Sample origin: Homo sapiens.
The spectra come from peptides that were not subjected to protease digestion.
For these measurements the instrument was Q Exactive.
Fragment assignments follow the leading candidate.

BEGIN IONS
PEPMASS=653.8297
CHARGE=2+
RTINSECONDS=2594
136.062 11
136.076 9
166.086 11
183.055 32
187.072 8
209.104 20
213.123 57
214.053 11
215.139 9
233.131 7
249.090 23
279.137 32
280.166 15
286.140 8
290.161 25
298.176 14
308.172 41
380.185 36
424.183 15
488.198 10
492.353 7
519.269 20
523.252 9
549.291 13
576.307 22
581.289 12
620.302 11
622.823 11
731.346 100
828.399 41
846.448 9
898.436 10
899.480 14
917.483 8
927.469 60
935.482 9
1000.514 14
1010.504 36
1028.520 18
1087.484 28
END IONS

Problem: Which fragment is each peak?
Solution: [(279.137, "y2 +M[Oxidation]L"), (380.185, "y3 +T"), (576.307, "y5 +PV"), (209.104, "b2 +HA"), (308.172, "b3 +V"), (519.269, "b5 +PN"), (731.346, "b7 +PD"), (828.399, "b8 +P"), (927.469, "b9 +V"), (1028.520, "b10 +T"), (215.139, "y2-CH4SO"), (935.482, "y9-CH4SO"), (290.161, "b3-H2O"), (1010.504, "b10-H2O"), (899.480, "a9"), (249.090, "internal TM[Oxidation]"), (280.166, "internal PVT-H2O"), (298.176, "internal PVT"), (424.183, "internal PNPD"), (620.302, "internal PNPDPV")]

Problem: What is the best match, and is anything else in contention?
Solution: HAVPNPDPVTM[Oxidation]L, probability 99%